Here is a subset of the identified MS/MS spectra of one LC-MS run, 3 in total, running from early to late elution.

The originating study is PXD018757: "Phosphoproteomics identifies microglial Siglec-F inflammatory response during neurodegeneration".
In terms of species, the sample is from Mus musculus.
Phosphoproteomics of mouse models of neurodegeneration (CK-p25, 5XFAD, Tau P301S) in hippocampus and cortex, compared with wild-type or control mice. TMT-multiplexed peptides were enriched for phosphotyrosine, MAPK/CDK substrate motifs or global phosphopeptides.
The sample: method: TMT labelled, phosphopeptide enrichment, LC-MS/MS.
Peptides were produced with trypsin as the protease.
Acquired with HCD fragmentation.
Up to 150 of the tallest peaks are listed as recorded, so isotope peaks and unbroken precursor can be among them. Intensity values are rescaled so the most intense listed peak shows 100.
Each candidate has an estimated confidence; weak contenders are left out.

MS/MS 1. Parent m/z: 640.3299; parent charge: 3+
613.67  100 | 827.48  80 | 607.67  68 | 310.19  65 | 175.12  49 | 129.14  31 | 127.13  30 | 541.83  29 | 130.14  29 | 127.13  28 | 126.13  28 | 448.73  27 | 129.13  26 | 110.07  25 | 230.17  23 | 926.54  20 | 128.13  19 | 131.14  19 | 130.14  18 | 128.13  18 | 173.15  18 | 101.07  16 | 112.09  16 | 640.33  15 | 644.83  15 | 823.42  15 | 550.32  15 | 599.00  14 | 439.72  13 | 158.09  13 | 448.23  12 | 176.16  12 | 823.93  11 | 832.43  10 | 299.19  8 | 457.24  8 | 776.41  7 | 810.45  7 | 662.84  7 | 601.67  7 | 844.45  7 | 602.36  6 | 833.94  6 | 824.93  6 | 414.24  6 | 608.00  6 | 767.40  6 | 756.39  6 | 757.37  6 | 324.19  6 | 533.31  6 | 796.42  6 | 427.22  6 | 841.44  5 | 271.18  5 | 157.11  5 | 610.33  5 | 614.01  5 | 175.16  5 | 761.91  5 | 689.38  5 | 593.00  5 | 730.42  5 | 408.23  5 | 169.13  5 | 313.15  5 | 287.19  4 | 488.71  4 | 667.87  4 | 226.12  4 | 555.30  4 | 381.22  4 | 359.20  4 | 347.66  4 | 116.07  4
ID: [+229.1629]-S[+79.9663]TSHDRVPQSVQIR - very likely, 90%
Theoretical neutral mass: 1917.9625 Da
Matched intensity: 60%
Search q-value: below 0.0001
Measured neutral mass: 1917.968 Da
Order not shown by the fragments: T2-S3, H4-D5, S10-I13
Matched peaks:
mz,ion
827.48,y7
607.67,precursor-98^3
175.12,y1
129.14,reporter
127.13,reporter
541.83,y9^2
130.14,reporter
127.13,reporter
126.13,reporter
129.13,reporter
110.07,Imm-H
230.17,cleaved tag
926.54,y8
128.13,reporter
131.14,reporter
130.14,reporter
128.13,reporter
101.07,Imm-Q
112.09,Imm-R-17
640.33,precursor^3
158.09,y1-17
448.23,b6-98^2
810.45,y7-17
602.36,y5
414.24,y7^2
767.40,b12-98^2
533.31,y9-17^2
271.18,y2-17
157.11,y1-18
610.33,b9-98^2
761.91,y13^2
730.42,y6
313.15,PQS internal
488.71,b6-17^2
667.87,y11^2
226.12,PQ internal

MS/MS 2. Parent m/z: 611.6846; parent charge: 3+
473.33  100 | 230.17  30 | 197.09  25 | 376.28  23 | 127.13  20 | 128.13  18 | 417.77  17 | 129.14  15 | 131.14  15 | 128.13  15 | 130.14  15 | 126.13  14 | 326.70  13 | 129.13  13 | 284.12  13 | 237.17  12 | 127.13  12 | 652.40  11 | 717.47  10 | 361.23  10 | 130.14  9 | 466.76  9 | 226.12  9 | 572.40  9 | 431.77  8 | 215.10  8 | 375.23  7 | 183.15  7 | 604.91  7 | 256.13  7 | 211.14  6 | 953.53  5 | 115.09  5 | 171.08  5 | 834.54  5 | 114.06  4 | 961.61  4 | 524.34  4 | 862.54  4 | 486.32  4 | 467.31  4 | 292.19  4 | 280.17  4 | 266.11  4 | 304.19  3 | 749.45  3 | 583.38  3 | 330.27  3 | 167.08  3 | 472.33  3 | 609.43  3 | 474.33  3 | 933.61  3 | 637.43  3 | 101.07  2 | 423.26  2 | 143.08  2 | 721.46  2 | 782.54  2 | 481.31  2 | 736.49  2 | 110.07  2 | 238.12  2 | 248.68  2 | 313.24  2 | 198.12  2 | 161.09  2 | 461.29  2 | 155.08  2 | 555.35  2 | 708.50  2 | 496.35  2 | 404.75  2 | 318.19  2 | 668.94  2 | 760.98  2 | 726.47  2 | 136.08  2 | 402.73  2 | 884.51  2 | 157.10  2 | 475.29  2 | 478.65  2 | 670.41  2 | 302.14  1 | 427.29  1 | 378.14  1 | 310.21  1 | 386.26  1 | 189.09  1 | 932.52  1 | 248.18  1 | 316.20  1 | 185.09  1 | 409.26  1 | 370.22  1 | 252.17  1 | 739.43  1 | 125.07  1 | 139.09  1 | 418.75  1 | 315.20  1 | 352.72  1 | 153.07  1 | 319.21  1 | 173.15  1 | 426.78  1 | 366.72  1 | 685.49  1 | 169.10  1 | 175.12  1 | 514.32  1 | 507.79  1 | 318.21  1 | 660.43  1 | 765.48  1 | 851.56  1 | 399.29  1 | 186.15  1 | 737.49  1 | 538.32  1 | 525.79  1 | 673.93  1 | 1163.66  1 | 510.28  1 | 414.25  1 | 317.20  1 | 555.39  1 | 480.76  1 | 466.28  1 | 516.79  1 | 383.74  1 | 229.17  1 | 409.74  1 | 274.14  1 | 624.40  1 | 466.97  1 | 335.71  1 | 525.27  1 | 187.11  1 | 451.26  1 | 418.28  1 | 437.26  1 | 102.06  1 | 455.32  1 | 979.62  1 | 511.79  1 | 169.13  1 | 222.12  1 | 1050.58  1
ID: [+42.0106]-ATSPQK[+229.1629]S[+79.9663]PLVPK[+229.1629] - near certain, 99%
Theoretical neutral mass: 1832.0214 Da
Matched intensity: 66%
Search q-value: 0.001
Measured neutral mass: 1832.032 Da
Order not shown by the fragments: P4-K6
Matched peaks:
mz,ion
473.33,y2
230.17,cleaved tag
197.09,b2-18
376.28,y1
127.13,reporter
128.13,reporter
129.14,reporter
131.14,reporter
128.13,reporter
130.14,reporter
126.13,reporter
129.13,reporter
284.12,b3-18
237.17,y2^2
127.13,reporter
717.47,y9-98^2
130.14,reporter
226.12,PQ internal
572.40,y3
215.10,b2
183.15,PL-28 internal
604.91,y7-98^2
211.14,PL internal
953.53,b7-98
171.08,TS-18 internal
114.06,b1
486.32,QK[+229.1629] internal
583.38,PQK[+229.1629] internal
167.08,SP-18 internal
474.33,y2+i
101.07,Imm-Q
782.54,y5
198.12,PQ-28 internal
161.09,TS-28 internal
668.94,y8-98^2
760.98,y10-98^2
884.51,b6
157.10,SP-28 internal
670.41,SPQK[+229.1629] internal
302.14,b3
378.14,S[+79.9663]PL internal
310.21,PLV internal
189.09,TS internal
185.09,SP internal
685.49,y4
851.56,y6-98
525.79,b8-98^2
1163.66,b9-98
274.14,a3
525.27,K[+229.1629]S[+79.9663] internal
187.11,a2
455.32,y2-18
1050.58,b8-98

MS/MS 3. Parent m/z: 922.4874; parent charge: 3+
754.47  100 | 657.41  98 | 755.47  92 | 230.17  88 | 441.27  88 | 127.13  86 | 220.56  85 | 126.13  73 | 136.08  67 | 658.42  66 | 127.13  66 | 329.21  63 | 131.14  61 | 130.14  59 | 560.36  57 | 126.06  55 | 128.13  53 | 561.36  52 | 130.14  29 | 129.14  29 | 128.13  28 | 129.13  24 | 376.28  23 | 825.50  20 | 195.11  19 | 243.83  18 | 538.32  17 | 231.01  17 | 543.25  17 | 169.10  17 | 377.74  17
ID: [+229.1629]-AAS[+79.9663]PPSYTLDLGESQLAPPPSK[+229.1629] selected as M+1 - very likely, 90%
Theoretical neutral mass: 2763.4138 Da
Matched intensity: 88%
Measured neutral mass: 2764.440 Da (M+1 peak)
Order not shown by the fragments: A1-L16, P20-S21
Matched peaks:
mz,ion
754.47,y5
657.41,y4
755.47,y5+i
230.17,cleaved tag
441.27,b3-98
127.13,reporter
126.13,reporter
136.08,Imm-Y
658.42,y4+i
127.13,reporter
329.21,y4^2
131.14,reporter
130.14,reporter
560.36,y3
128.13,reporter
561.36,y3+i
130.14,reporter
129.14,reporter
128.13,reporter
129.13,reporter
376.28,y1
825.50,y6
195.11,PP internal
538.32,b4-98
169.10,AP internal
377.74,y5^2